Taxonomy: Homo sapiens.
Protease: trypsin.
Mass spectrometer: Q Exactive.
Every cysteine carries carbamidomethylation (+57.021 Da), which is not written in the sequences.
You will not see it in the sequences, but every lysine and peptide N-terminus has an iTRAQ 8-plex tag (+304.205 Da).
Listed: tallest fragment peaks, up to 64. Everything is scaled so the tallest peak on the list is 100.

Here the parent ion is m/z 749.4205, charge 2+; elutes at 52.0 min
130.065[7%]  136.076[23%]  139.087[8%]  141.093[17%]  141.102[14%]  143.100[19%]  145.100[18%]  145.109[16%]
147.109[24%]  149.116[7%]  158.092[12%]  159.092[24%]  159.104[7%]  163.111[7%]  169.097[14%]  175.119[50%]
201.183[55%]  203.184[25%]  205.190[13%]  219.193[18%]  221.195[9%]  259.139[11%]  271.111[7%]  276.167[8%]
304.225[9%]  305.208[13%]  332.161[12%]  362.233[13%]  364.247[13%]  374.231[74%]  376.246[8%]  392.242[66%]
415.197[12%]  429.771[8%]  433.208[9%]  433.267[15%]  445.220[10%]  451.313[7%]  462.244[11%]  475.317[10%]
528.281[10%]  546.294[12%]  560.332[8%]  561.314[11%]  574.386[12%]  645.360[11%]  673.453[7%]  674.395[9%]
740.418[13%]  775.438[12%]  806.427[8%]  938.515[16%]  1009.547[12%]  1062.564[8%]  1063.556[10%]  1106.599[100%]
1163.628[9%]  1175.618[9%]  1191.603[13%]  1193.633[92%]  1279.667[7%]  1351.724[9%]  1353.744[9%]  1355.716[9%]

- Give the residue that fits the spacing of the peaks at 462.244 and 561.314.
  The gap is 99.070, which matches valine (V), residue mass 99.068.

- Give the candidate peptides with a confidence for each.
  SPAYTLVWTR, almost certain

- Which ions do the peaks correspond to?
  136.08 (imm. Y), 158.09 (y1-NH3), 159.09 (imm. W), 175.12 (y1), 259.14 (y2-NH3), 276.17 (y2), 332.16 (internal PAY), 364.25 (a1), 392.24 (b1), 433.21 (internal PAYT), 445.22 (y3-NH3), 462.24 (y3), 546.29 (internal PAYTL), 560.33 (b3), 561.31 (y4), 645.36 (internal PAYTLV), 674.40 (y5), 740.42 (parent-H2O++), 775.44 (y6), 806.43 (b5-H2O), 938.52 (y7), 1009.55 (y8), 1106.60 (y9)